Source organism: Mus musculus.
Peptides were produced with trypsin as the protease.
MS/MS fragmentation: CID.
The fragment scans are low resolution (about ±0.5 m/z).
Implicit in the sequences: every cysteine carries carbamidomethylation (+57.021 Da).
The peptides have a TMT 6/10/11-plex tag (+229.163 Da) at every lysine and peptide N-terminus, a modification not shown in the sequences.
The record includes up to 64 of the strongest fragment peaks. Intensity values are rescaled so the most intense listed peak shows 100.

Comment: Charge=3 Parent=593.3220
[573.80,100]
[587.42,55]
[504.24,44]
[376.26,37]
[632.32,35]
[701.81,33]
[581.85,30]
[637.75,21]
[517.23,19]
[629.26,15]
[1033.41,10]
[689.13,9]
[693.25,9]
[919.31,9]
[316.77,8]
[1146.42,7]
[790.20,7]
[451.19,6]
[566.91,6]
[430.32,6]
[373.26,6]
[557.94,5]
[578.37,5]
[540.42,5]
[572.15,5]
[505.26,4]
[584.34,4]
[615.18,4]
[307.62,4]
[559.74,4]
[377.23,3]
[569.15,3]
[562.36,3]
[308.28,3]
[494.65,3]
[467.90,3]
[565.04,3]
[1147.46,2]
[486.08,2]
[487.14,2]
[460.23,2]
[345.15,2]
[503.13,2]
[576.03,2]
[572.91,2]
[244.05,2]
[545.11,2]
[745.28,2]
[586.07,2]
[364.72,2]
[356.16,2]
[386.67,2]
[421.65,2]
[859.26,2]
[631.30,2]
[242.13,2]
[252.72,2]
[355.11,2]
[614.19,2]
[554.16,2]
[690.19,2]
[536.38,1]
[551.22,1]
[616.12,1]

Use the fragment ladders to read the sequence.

The precursor m/z of 593.3220 at charge 3+ translates to a neutral mass of 1776.944 Da.

Reading from the C-terminal end, the y series starts at water plus a proton (19.018):
y1 376.26: +357.24 = K(+229.16)
y2 504.24: +127.98 = Q
y3 632.32: +128.08 = Q
From the last y ion to the whole peptide (MH+): 1145.63 = an unread stretch

With a proton (1.007) as the starting point, the b ladder from the N-terminus reads:
b1 345.15: +344.14 = D with the terminal +229.16
b3 576.03: +230.88 = a mass that would fit A + C(+57.02)
b4 689.13: +113.10 = L/I
b5 790.20: +101.07 = T
b6 919.31: +129.11 = E
b7 1033.41: +114.10 = N
b8 1146.42: +113.01 = L/I
Interval from the last b ion to the full peptide (MH+ less H2O): 613.52 = an unread stretch

Putting the steps together: D[230.88 Da]LTENLQQK. This is not a full sequence. Each L may be isoleucine.

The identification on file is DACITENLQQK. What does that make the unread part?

Gap 230.88 -> AC[Carbamidomethyl] (231.068)
Total: 1776.945 Da calculated, 1776.944 Da from the precursor.

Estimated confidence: confident
Explained peaks:
ion	m/z
y1	376.26
y2	504.24
y3	632.32
y3^2	316.77
y4^2	373.26
y5^2	430.32
y6^2	494.65
b1	345.15
b3	576.03
b4	689.13
b5	790.20
b6	919.31
b6^2	460.23
b7	1033.41
b7^2	517.23
b8	1146.42
b8^2	573.80
b9^2	637.75
b10^2	701.81
y3-NH3	615.18
b6-H2O^2	451.19
b9-H2O^2 or b9-NH3^2	629.26
b10-H2O^2 or b10-NH3^2	693.25
precursor-H2O^3	587.42
y1 iso1	377.23
y2 iso1	505.26
y3-NH3 iso1	616.12
b4 iso1	690.19
b8 iso1	1147.46